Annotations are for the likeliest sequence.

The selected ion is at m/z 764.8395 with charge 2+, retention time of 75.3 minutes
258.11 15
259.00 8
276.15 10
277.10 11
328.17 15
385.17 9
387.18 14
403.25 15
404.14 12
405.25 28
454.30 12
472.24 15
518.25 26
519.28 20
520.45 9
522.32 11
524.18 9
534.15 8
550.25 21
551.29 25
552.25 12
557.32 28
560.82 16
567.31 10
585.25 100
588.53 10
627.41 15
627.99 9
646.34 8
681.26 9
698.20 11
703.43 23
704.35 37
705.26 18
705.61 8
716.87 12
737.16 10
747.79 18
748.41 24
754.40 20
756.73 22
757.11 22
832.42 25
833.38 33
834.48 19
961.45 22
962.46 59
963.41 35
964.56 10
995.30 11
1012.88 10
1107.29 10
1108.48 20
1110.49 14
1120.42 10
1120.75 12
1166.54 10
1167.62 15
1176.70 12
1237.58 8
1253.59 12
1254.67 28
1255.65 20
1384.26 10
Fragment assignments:
276.15,y(2) +EK
405.25,y(3) +E
518.25,y(4) +L
646.34,y(5) +Q
703.43,y(6) +G
832.42,y(7) +E
961.45,y(8) +E
1108.48,y(9) +F
277.10,b(2) +EF
1253.59,b(11)
258.11,y(2)-H2O
387.18,y(3)-H2O
403.25,b(4)-H2O
550.25,b(5)-H2O
Candidate sequences:
- EFSGFEEGQLEEK: 0.99
Modified residues: none | Molecular formula: C67H97N15O26 | Bond coverage: 9 of 12 | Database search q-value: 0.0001 | Protein match: HMG box domain-containing protein (AB1Y20_011302, A0AB34INW2) | Protein positions: 94-106 | Order not shown by the fragments: E1-F2, S3-G4, E12-K13

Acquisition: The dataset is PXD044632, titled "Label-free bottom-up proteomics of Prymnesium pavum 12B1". organism=Prymnesium parvum. Protein digestion was performed with trypsin. MS2 spectra: CID, acquired on Orbitrap Fusion. Fragment m/z values are accurate only to about 0.5.